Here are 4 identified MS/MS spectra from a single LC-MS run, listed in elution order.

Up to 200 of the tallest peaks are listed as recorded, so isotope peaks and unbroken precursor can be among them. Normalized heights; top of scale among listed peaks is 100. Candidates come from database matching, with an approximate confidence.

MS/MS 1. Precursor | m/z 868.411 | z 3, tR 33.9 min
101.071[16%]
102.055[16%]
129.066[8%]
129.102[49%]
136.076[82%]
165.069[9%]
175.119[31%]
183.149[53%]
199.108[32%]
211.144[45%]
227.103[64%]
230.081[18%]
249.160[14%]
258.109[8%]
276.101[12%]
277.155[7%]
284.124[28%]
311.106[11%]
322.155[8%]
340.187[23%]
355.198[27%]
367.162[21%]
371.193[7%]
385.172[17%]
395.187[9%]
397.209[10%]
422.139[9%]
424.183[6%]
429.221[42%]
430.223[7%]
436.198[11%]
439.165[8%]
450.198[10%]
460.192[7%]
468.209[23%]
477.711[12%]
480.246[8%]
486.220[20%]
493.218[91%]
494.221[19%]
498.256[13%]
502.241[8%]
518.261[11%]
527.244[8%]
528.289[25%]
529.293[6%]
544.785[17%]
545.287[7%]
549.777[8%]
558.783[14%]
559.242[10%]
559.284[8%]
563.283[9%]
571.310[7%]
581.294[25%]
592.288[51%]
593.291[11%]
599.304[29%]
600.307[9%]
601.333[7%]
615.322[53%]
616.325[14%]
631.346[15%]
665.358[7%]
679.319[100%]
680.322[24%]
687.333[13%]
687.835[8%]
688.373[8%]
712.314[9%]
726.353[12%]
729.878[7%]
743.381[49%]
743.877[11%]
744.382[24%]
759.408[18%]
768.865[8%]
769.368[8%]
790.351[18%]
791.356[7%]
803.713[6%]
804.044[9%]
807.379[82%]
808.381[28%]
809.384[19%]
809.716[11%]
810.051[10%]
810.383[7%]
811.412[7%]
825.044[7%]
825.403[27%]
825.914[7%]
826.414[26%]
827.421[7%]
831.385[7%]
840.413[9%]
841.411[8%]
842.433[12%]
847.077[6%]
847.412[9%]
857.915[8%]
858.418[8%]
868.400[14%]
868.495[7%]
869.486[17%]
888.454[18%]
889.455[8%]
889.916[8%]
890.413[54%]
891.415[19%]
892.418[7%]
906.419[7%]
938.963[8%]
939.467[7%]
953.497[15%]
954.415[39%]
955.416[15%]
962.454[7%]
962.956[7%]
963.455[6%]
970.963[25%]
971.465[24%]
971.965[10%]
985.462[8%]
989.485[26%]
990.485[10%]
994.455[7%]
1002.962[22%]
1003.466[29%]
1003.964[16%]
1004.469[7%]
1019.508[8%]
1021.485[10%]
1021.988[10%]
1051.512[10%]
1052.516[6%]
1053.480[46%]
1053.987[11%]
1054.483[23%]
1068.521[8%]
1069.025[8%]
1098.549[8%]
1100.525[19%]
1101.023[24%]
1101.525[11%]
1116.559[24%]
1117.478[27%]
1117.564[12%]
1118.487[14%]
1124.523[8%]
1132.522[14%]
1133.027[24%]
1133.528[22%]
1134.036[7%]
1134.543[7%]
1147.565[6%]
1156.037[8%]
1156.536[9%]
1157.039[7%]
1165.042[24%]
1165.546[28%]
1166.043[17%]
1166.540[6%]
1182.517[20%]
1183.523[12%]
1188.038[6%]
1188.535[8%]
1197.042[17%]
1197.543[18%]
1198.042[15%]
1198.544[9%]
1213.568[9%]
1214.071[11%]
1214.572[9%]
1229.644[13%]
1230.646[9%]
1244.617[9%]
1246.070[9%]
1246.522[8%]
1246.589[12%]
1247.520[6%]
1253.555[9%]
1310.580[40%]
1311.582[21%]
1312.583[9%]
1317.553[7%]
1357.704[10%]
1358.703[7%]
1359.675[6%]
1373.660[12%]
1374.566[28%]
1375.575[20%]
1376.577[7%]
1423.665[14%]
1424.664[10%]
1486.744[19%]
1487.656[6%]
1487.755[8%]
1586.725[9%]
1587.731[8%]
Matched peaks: 101.07: Q immonium, 102.06: E immonium, 129.07: GA internal, 136.08: Y immonium, 175.12: y1, 183.15: a2, 199.11: TP internal, 211.14: b2, 227.10: PE internal, 249.16: YL-CO internal, 258.11: GAE internal, 276.10: M[+15.9949]Q internal, 277.16: YL internal, 284.12: PEG internal, 311.11: YM[+15.9949] internal, 322.16: y2, 340.19: b3, 355.20: PEK internal, 371.19: LGAE internal, 385.17: PEGT internal, 395.19: y7-H2O++, 397.21: b4, 429.22: y4-CH4SO, 430.22: y4-CH4SO M+1, 436.20: y3, 439.17: YM[+15.9949]Q internal, 477.71: y8++, 480.25: b5-H2O, 486.22: PEGTT internal, 493.22: y4, 494.22: y4 M+1, 498.26: b5, 518.26: PEKY internal, 527.24: y9-CH4SO++, 528.29: y5-CH4SO, 529.29: y5-CH4SO M+1, 549.78: b10-H2O++, 558.78: b10++, 559.24: y9++, 559.28: b10++ M+1, 571.31: a6, 581.29: b6-H2O, 592.29: y5, 593.29: y5 M+1, 599.30: b6, 600.31: b6 M+1, 615.32: b11++, 631.35: PEKYL internal, 679.32: y6, 680.32: y6 M+1, 743.38: y7-CH4SO, 744.38: y7-CH4SO M+1, 790.35: y7-NH3, 791.36: y7-NH3 M+1, 807.38: y7, 808.38: y7 M+1, 809.38: y7 M+2, 810.38: y7 M+3, 825.40: b8, 826.41: b8 M+1, 827.42: b8 M+2, 847.08: prec-CH4SO+++, 847.41: prec-CH4SO+++ M+1, 857.92: y15-CH4SO++, 858.42: y15-CH4SO++ M+1, 889.92: y15++, 890.41: b16-NH3++, 953.50: b9, 954.42: y8, 955.42: y8 M+1, 970.96: y17-CH4SO++, 971.47: y17-CH4SO++ M+1, 971.97: y17-CH4SO++ M+2, 994.46: y17-NH3++, 1002.96: y17++, 1003.47: y17++ M+1, 1003.96: y17++ M+2, 1004.47: y17++ M+3, 1021.49: y18-CH4SO++, 1021.99: y18-CH4SO++ M+1, 1053.48: y18++, 1053.99: y18++ M+1, 1054.48: y18++ M+2, 1098.55: b10-H2O, 1100.53: y20-CH4SO++, 1101.02: y20-CH4SO++ M+1, 1101.53: y20-CH4SO++ M+2, 1116.56: b10, 1117.48: y9, 1117.56: b10 M+1, 1118.49: y9 M+1, 1132.52: y20++, 1133.03: b21-NH3++, 1133.53: b21-NH3++ M+1, 1134.04: b21-NH3++ M+2, 1134.54: b21-NH3++ M+3, 1165.04: y21-CH4SO++, 1165.55: y21-CH4SO++ M+1, 1166.04: y21-CH4SO++ M+2, 1166.54: y21-CH4SO++ M+3, 1182.52: y10-CH4SO, 1183.52: y10-CH4SO M+1, 1188.04: y21-H2O++, 1188.54: y21-H2O++ M+1, 1197.04: y21++, 1197.54: y21++ M+1, 1198.04: y21++ M+2, 1198.54: y21++ M+3, 1229.64: b11, 1230.65: b11 M+1, 1246.52: y10, 1247.52: y10 M+1, 1253.56: y11-CH4SO, 1310.58: y12-CH4SO, 1311.58: y12-CH4SO M+1, 1312.58: y12-CH4SO M+2, 1317.55: y11, 1357.70: b13, 1358.70: b13 M+1, 1423.67: y13-CH4SO, 1424.66: y13-CH4SO M+1, 1486.74: b14, 1487.66: y13, 1487.76: b14 M+1, 1586.73: y14-CH4SO, 1587.73: y14-CH4SO M+1
Peptide candidates: {"LPEGTTPEKYLGAEYM[+15.9949]QSVGNM[+15.9949]R": 0.98}

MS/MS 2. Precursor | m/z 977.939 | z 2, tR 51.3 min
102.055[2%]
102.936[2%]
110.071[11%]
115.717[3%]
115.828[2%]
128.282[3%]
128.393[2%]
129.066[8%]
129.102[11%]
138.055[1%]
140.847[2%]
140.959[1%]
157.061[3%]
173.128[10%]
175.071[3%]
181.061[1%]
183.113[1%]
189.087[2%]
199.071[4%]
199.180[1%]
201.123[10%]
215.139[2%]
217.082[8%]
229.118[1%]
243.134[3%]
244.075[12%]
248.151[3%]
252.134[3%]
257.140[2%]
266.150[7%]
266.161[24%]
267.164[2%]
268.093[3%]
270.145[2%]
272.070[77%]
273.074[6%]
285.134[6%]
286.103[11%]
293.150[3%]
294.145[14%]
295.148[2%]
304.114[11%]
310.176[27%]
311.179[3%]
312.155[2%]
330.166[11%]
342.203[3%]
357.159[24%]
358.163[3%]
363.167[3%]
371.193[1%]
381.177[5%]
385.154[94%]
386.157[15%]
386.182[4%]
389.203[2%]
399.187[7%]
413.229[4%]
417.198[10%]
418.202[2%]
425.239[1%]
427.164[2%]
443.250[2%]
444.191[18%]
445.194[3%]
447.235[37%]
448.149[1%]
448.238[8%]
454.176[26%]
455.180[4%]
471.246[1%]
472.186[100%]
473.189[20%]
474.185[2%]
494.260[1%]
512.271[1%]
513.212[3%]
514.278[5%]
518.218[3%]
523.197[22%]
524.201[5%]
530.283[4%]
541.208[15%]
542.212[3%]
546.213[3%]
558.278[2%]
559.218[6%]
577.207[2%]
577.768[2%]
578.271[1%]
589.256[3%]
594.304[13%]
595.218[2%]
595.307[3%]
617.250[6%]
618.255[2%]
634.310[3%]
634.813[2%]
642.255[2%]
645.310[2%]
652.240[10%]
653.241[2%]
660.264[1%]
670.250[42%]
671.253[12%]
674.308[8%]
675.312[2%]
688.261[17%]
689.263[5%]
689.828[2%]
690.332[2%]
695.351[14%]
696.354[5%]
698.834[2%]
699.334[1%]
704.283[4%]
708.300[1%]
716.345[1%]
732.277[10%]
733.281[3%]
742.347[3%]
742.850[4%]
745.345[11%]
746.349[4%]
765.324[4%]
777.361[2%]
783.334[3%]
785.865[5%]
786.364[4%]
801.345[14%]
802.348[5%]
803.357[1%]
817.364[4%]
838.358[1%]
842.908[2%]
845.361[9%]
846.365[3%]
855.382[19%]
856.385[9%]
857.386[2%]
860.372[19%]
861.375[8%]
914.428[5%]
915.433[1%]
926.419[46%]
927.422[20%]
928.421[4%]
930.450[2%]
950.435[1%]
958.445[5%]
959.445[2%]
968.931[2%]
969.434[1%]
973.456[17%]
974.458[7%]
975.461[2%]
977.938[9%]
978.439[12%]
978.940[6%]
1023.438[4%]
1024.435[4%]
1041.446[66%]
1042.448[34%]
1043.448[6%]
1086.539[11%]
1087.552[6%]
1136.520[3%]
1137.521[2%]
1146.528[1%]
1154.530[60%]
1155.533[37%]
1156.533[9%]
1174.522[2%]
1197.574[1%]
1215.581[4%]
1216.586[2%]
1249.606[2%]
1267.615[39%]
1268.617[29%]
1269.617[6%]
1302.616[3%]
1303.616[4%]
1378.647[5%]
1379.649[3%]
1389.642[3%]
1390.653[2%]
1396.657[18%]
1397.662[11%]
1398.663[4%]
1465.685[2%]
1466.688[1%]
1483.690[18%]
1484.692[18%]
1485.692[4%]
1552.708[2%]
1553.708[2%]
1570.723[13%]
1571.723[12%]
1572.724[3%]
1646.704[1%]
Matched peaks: 102.06: E immonium, 110.07: H immonium, 157.06: SS-H2O internal, 173.13: LS-CO internal, 175.07: SS internal, 183.11: LS-H2O internal, 189.09: SE-CO internal, 199.07: SE-H2O internal, 201.12: LS internal, 215.14: EL-CO internal, 217.08: SE internal, 229.12: LD internal, 243.13: EL internal, 244.08: a2, 257.14: FH-CO internal, 266.16: HK internal, 267.16: HK internal M+1, 272.07: b2, 273.07: b2 M+1, 285.13: FH internal, 286.10: SSE-H2O internal, 293.15: y2-NH3, 304.11: SSE internal, 310.18: y2, 311.18: y2 M+1, 312.16: SEL-H2O internal, 330.17: SEL internal, 342.20: LLD internal, 357.16: a3, 358.16: a3 M+1, 385.15: b3, 386.16: b3 M+1, 386.18: TFH internal, 413.23: FHK internal, 417.20: LSSE internal, 418.20: LSSE internal M+1, 443.25: SELL internal, 444.19: a4, 445.19: a4 M+1, 447.24: y3, 448.15: DAC[+57.0215]T internal, 448.24: y3 M+1, 454.18: b4-H2O, 455.18: b4-H2O M+1, 471.25: ELLD internal, 472.19: b4, 473.19: b4 M+1, 514.28: TFHK internal, 541.21: b5-H2O, 542.21: b5-H2O M+1, 546.21: C[+57.0215]TFH internal, 559.22: b5, 577.77: y9++, 578.27: y9++ M+1, 594.30: y4, 595.31: y4 M+1, 634.31: y10++, 634.81: y10++ M+1, 660.26: a6, 670.25: b6-H2O, 671.25: b6-H2O M+1, 688.26: b6, 689.26: b6 M+1, 689.83: y11-H2O++, 690.33: y11-H2O++ M+1, 695.35: y5, 696.35: y5 M+1, 698.83: y11++, 699.33: y11++ M+1, 742.35: y12++, 742.85: y12++ M+1, 783.33: b7-H2O, 785.87: y13++, 786.36: y13++ M+1, 801.35: b7, 802.35: b7 M+1, 803.36: b7 M+2, 838.36: y6-NH3, 855.38: y6, 856.39: y6 M+1, 857.39: y6 M+2, 914.43: b8, 915.43: b8 M+1, 926.42: y7, 927.42: y7 M+1, 928.42: y7 M+2, 968.93: prec-H2O++, 969.43: prec-H2O++ M+1, 977.94: prec++, 978.44: prec++ M+1, 978.94: prec++ M+2, 1023.44: y8-H2O, 1024.44: y8-H2O M+1, 1041.45: y8, 1042.45: y8 M+1, 1043.45: y8 M+2, 1136.52: y9-H2O, 1137.52: y9-H2O M+1, 1154.53: y9, 1155.53: y9 M+1, 1156.53: y9 M+2, 1249.61: y10-H2O, 1267.62: y10, 1268.62: y10 M+1, 1269.62: y10 M+2, 1378.65: y11-H2O, 1379.65: y11-H2O M+1, 1396.66: y11, 1397.66: y11 M+1, 1398.66: y11 M+2, 1465.69: y12-H2O, 1466.69: y12-H2O M+1, 1483.69: y12, 1484.69: y12 M+1, 1485.69: y12 M+2, 1552.71: y13-H2O, 1553.71: y13-NH3, 1570.72: y13, 1571.72: y13 M+1, 1572.72: y13 M+2
Peptide candidates: {"[-17.0265]-QC[+57.0215]LSSELLDAC[+57.0215]TFHKY": 0.99}

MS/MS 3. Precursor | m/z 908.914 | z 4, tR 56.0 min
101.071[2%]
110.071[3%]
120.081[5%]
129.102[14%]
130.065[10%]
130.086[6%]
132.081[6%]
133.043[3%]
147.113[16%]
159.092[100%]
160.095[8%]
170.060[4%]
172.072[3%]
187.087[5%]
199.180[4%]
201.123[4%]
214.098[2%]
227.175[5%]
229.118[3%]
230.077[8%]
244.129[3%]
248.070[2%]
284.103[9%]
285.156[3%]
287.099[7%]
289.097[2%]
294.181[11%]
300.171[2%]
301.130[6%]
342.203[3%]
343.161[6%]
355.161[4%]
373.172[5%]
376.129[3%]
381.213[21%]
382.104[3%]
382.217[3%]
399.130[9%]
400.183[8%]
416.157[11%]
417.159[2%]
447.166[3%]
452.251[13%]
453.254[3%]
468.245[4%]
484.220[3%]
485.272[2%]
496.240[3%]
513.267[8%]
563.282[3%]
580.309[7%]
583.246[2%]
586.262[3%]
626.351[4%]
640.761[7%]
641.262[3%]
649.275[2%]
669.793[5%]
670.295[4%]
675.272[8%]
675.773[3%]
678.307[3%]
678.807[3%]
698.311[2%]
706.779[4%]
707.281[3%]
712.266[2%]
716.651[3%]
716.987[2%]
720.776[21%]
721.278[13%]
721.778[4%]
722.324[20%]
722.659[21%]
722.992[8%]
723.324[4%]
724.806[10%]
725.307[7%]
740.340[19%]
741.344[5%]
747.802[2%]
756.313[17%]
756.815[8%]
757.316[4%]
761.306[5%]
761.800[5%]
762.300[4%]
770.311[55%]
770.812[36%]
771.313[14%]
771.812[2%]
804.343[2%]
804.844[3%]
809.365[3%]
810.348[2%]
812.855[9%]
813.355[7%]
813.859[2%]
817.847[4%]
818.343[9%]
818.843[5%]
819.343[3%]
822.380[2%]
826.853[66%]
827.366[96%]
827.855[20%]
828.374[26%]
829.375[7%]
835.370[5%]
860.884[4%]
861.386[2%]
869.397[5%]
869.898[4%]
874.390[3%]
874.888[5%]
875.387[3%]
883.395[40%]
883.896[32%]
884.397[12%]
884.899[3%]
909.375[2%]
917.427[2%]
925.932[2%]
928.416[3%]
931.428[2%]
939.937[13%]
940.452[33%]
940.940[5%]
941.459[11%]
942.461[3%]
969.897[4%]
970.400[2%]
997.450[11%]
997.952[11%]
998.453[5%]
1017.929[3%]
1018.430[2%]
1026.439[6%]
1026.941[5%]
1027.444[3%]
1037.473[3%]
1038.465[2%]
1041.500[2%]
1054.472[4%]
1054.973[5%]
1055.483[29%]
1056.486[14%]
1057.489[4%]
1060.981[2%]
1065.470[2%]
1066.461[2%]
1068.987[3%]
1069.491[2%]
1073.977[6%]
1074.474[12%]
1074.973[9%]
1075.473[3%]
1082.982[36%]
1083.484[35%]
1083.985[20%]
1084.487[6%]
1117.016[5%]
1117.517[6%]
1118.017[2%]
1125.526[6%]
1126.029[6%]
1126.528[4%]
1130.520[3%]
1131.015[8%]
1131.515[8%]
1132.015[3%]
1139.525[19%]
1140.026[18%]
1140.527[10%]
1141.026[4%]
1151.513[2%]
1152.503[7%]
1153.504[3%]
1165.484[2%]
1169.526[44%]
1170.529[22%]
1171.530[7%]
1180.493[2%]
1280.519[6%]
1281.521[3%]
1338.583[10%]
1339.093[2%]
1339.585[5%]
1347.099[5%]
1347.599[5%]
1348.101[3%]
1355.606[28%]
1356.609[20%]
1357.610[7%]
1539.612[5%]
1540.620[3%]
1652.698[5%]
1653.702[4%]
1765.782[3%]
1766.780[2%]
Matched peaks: 101.07: Q immonium, 110.07: H immonium, 120.08: F immonium, 129.10: y1-H2O, 130.09: y1-NH3, 133.04: C(cam) immonium, 147.11: y1, 159.09: W immonium, 160.10: W immonium M+1, 172.07: NG internal, 199.18: II-CO internal, 201.12: IS internal, 227.18: II internal, 229.12: LD internal, 230.08: DN internal, 244.13: b2, 248.07: SC[+57.0215] internal, 285.16: NGL internal, 287.10: DNG internal, 289.10: C[+57.0215]Q internal, 294.18: y2, 300.17: LW internal, 301.13: WN internal, 342.20: ILD internal, 343.16: LDN internal, 355.16: b3-H2O, 373.17: b3, 376.13: SC[+57.0215]Q internal, 381.21: y3, 382.22: y3 M+1, 400.18: LDNG internal, 416.16: WND internal, 417.16: WND internal M+1, 447.17: SC[+57.0215]QA internal, 452.25: y4, 453.25: y4 M+1, 563.28: y5-NH3, 580.31: y5, 583.25: b11++, 640.76: b12++, 641.26: b12++ M+1, 669.79: y11-NH3++, 670.30: y11-NH3++ M+1, 678.31: y11++, 678.81: y11++ M+1, 698.31: b6, 712.27: b13-NH3++, 720.78: b13++, 721.28: b13++ M+1, 721.78: b13++ M+2, 722.32: b20+++, 722.66: b20+++ M+1, 722.99: b20+++ M+2, 723.32: b20+++ M+3, 740.34: y6, 741.34: y6 M+1, 761.31: b14-H2O++, 761.80: b14-NH3++, 762.30: b14-NH3++ M+1, 770.31: b14++, 770.81: b14++ M+1, 771.31: b14++ M+2, 771.81: b14++ M+3, 809.37: y7-H2O, 810.35: y7-NH3, 817.85: b15-H2O++, 818.34: b7-NH3, 819.34: b7-NH3 M+1, 826.85: b15++, 827.37: y7, 828.37: y7 M+1, 829.38: y7 M+2, 835.37: b7, 874.89: b16-NH3++, 875.39: b16-NH3++ M+1, 883.40: b16++, 883.90: b16++ M+1, 884.40: b16++ M+2, 884.90: b16++ M+3, 925.93: y16-NH3++, 931.43: b17-NH3++, 939.94: b17++, 940.45: y8, 941.46: y8 M+1, 942.46: y8 M+2, 997.45: b18++, 997.95: b18++ M+1, 998.45: b18++ M+2, 1037.47: y9-H2O, 1054.47: b19++, 1054.97: b19++ M+1, 1055.48: y9, 1056.49: y9 M+1, 1057.49: y9 M+2, 1073.98: b20-H2O++, 1074.47: b20-NH3++, 1074.97: b20-NH3++ M+1, 1075.47: b20-NH3++ M+2, 1082.98: b20++, 1083.48: b20++ M+1, 1083.99: b20++ M+2, 1084.49: b20++ M+3, 1130.52: y30+++, 1131.02: b21-NH3++, 1131.52: b21-NH3++ M+1, 1132.02: b21-NH3++ M+2, 1139.53: b21++, 1140.03: b21++ M+1, 1140.53: b21++ M+2, 1141.03: b21++ M+3, 1151.51: y10-H2O, 1152.50: y10-NH3, 1153.50: y10-NH3 M+1, 1165.48: b11, 1169.53: y10, 1170.53: y10 M+1, 1171.53: y10 M+2, 1280.52: b12, 1281.52: b12 M+1, 1338.58: y11-NH3, 1339.59: y11-NH3 M+1, 1347.10: b24++, 1347.60: b24++ M+1, 1348.10: b24++ M+2, 1355.61: y11, 1356.61: y11 M+1, 1357.61: y11 M+2, 1539.61: b14, 1540.62: b14 M+1, 1652.70: b15, 1653.70: b15 M+1, 1765.78: b16, 1766.78: b16 M+1
Peptide candidates: {"KDEPNNHGSGEDC[+57.0215]VIILDNGLWNDISC[+57.0215]QASFK": 0.99}

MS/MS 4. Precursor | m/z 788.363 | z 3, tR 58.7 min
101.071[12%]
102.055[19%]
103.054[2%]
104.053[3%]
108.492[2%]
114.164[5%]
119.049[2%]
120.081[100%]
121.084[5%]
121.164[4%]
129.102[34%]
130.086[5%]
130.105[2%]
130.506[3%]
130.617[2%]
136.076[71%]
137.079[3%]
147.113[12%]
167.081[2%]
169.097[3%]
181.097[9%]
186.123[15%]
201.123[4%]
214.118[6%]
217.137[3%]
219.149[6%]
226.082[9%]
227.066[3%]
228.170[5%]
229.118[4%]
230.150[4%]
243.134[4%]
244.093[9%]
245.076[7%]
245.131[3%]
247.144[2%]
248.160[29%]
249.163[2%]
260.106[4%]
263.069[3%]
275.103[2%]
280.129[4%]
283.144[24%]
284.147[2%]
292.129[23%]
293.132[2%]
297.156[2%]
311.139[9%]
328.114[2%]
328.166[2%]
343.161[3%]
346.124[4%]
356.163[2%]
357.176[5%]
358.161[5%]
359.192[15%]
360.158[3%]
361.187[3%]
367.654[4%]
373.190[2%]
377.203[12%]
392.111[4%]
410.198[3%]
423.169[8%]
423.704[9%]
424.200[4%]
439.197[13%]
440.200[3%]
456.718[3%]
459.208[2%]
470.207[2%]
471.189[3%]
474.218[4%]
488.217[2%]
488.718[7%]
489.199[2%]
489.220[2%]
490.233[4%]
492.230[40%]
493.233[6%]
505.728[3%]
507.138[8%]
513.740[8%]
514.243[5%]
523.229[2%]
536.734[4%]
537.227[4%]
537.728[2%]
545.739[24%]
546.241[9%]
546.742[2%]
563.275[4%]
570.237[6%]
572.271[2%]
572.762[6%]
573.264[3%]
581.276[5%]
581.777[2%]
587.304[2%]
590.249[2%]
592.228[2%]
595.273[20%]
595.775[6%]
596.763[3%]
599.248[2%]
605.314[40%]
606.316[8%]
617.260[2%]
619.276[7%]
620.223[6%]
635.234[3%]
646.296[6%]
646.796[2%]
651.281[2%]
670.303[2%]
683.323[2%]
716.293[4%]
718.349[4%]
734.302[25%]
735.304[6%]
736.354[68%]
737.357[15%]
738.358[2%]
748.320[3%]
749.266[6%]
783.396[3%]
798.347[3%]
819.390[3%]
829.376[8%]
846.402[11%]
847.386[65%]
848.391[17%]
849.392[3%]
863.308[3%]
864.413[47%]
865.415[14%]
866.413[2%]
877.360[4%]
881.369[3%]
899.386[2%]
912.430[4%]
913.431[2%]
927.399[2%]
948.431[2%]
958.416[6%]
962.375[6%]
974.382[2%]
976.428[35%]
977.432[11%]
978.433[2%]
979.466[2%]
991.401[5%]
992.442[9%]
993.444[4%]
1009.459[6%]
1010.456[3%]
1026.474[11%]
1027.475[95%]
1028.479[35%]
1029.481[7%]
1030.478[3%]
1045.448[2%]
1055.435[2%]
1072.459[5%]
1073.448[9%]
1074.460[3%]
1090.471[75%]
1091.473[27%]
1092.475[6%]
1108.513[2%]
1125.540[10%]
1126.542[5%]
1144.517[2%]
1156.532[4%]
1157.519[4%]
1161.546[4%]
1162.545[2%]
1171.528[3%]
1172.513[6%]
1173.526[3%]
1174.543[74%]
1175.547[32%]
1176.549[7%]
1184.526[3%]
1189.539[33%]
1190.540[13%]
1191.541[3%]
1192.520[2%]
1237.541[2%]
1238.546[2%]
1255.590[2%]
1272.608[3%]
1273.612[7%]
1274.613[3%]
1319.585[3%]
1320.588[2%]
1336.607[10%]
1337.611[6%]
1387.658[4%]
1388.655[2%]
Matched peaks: 101.07: Q immonium, 102.06: E immonium, 104.05: M immonium, 120.08: F immonium, 121.08: F immonium M+1, 129.10: y1-H2O, 130.09: y1-NH3, 130.11: y1-H2O M+1, 136.08: Y immonium, 137.08: Y immonium M+1, 147.11: y1, 186.12: NV-CO internal, 201.12: DL-CO internal, 214.12: NV internal, 217.14: MI-CO internal, 219.15: VF-CO internal, 226.08: EN-H2O internal, 227.07: ED-H2O internal, 228.17: b2, 229.12: DL internal, 230.15: y2-H2O, 243.13: LE internal, 244.09: EN internal, 245.08: ED internal, 245.13: MI internal, 247.14: VF internal, 248.16: y2, 249.16: y2 M+1, 260.11: QM internal, 263.07: DM[+15.9949] internal, 283.14: FY-CO internal, 284.15: FY-CO internal M+1, 292.13: YQ internal, 293.13: YQ internal M+1, 311.14: FY internal, 328.11: DET-H2O internal, 343.16: ENV internal, 346.12: DET internal, 357.18: LEN internal, 358.16: EDL internal, 359.19: y3-H2O, 360.16: MID internal, 361.19: NVF internal, 367.65: b6++, 373.19: QMI internal, 377.20: y3, 392.11: DM[+15.9949]E internal, 423.17: YQM internal, 423.70: y7-H2O++, 424.20: b7++, 439.20: FYQ internal, 440.20: FYQ internal M+1, 459.21: IDET internal, 474.22: y4-H2O, 488.22: QMID internal, 488.72: b8++, 489.20: MIDE internal, 489.22: b8++ M+1, 490.23: b4, 492.23: y4, 493.23: y4 M+1, 505.73: y8-NH3++, 507.14: DM[+15.9949]ED internal, 536.73: b9-H2O++, 537.23: b9-NH3++, 537.73: b9-NH3++ M+1, 545.74: b9++, 546.24: b9++ M+1, 546.74: b9++ M+2, 570.24: FYQM internal, 587.30: y5-H2O, 595.27: b10++, 595.78: b10++ M+1, 605.31: y5, 606.32: y5 M+1, 619.28: b5, 670.30: b6-CH4SO, 716.29: b6-H2O, 718.35: y6-H2O, 734.30: b6, 735.30: b6 M+1, 736.35: y6, 737.36: y6 M+1, 738.36: y6 M+2, 819.39: a7, 829.38: b7-H2O, 846.40: y7-H2O, 847.39: b7, 848.39: b7 M+1, 849.39: b7 M+2, 864.41: y7, 865.42: y7 M+1, 866.41: y7 M+2, 912.43: b8-CH4SO, 913.43: b8-CH4SO M+1, 948.43: a8, 958.42: b8-H2O, 976.43: b8, 977.43: b8 M+1, 978.43: b8 M+2, 1009.46: y8-H2O, 1010.46: y8-H2O M+1, 1026.47: b9-CH4SO, 1027.48: y8, 1028.48: y8 M+1, 1029.48: y8 M+2, 1030.48: y8 M+3, 1072.46: b9-H2O, 1073.45: b9-NH3, 1074.46: b9-NH3 M+1, 1090.47: b9, 1091.47: b9 M+1, 1092.48: b9 M+2, 1125.54: b10-CH4SO, 1126.54: b10-CH4SO M+1, 1156.53: y9-H2O, 1157.52: y9-NH3, 1161.55: a10, 1162.55: a10 M+1, 1171.53: b10-H2O, 1172.51: b10-NH3, 1173.53: b10-NH3 M+1, 1174.54: y9, 1175.55: y9 M+1, 1176.55: y9 M+2, 1189.54: b10, 1190.54: b10 M+1, 1191.54: b10 M+2, 1255.59: y10-H2O, 1272.61: b11-CH4SO, 1273.61: y10, 1274.61: y10 M+1, 1319.59: b11-NH3, 1320.59: b11-NH3 M+1, 1336.61: b11, 1337.61: b11 M+1, 1387.66: y11, 1388.66: y11 M+1
Peptide candidates: {"VKDM[+15.9949]EDLENVFYQMIDETK": 0.99}

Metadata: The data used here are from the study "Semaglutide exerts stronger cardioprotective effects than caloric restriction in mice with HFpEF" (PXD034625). The biological source of the sample is Mus musculus. Protein cleavage by trypsin. Precursors were fragmented using HCD.